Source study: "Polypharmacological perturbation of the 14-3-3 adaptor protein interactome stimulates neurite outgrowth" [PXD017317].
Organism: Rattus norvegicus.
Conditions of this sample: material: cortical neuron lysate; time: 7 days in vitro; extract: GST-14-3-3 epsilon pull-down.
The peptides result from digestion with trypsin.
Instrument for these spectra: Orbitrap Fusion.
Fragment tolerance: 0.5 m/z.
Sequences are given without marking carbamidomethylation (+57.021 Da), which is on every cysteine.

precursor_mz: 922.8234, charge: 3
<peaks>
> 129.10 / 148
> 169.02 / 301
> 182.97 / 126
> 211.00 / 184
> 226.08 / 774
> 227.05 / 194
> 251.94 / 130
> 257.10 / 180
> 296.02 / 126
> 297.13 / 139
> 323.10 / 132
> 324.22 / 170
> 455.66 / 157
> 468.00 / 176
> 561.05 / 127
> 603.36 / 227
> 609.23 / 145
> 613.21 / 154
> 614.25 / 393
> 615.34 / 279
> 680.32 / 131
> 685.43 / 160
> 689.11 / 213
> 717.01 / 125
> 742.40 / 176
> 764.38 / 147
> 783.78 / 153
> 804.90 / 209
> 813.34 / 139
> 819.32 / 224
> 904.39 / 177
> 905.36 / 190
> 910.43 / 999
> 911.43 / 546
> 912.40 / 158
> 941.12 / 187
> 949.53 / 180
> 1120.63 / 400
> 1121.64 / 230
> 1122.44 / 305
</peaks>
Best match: KKPGPAPSEETTPTPQPLPAGAPELQK
Probability: 90%
Competing matches: nothing close
Elemental formula: C123H200N32O40
Monoisotopic mass: 2765.4600 Da
Precursor error: -4.2 ppm
Bond coverage: 8 of 26
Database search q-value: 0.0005
Precursor neutral mass: 2765.448 Da
Order not shown by the fragments: P3-T11, T12-Q16, P17-L18, P23-K27
Ions assigned: 129.10 b2++ or y1-H2O | 257.10 b2 | 455.66 y9++ | 614.25 y5 | 685.43 y6 | 742.40 y7 | 813.34 y8 | 910.43 y9 | 911.43 y9 13C | 1120.63 y11 | 1121.64 y11 13C | 1122.44 b11